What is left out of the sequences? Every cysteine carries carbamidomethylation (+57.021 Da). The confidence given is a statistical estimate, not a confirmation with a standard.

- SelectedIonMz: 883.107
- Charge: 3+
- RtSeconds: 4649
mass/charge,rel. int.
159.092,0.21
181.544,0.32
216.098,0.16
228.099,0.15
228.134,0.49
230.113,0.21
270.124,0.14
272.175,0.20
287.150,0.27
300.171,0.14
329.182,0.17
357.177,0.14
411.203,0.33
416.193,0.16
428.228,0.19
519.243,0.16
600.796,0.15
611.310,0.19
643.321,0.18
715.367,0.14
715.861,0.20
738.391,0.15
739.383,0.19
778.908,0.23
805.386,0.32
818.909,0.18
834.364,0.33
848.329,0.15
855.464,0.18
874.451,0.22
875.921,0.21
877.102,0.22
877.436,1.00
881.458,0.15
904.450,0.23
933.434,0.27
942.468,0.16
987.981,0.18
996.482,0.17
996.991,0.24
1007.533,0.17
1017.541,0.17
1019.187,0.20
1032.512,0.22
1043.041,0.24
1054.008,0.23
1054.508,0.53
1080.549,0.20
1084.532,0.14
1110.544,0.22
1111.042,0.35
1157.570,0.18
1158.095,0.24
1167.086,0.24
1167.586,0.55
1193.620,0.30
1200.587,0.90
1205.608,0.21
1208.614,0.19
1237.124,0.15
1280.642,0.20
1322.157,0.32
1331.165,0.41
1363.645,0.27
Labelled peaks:
519.24,y4
834.36,y6
933.43,y7
1200.59,y10
600.80,y10^2
1363.65,y11
875.92,y15^2
996.48,y17^2
1054.01,y18^2
1110.54,y19^2
1167.09,y20^2
428.23,b3
987.98,y17-NH3^2
1158.10,y20-H2O^2
411.20,b3-NH3
715.37,b12-H2O^2
715.86,b12-NH3^2
287.15,a2
877.10,parent-H2O^3
877.44,parent-NH3^3
357.18,int IDQ
159.09,Imm-W
996.99,y17^2 iso1
1054.51,y18^2 iso1
1111.04,y19^2 iso1
1167.59,y20^2 iso1
Assignment: QWLIDQIDSGKYPGLVWENEEK (strong, 90%)
Chemical formula: C121H179N29O38
Monoisotopic mass: 2646.2966 Da
Bonds covered: 10 of 21
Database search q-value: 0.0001
From protein: Interferon regulatory factor 4 (IRF4, Q15306)
Protein positions: 26-47
Taxon: Homo sapiens
Order not fixed by the main ion series: Q1-W2, Q6-I7, D8-K11, P13-L15, W17-E18, N19-K22

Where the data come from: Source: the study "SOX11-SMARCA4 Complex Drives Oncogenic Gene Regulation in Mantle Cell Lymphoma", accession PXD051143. The sample comes from Homo sapiens. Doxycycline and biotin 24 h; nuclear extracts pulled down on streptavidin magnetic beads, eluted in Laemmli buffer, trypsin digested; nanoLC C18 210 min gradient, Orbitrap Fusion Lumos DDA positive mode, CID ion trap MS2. The sample was digested using trypsin. Spectra were recorded on Orbitrap Fusion Lumos using HCD fragmentation.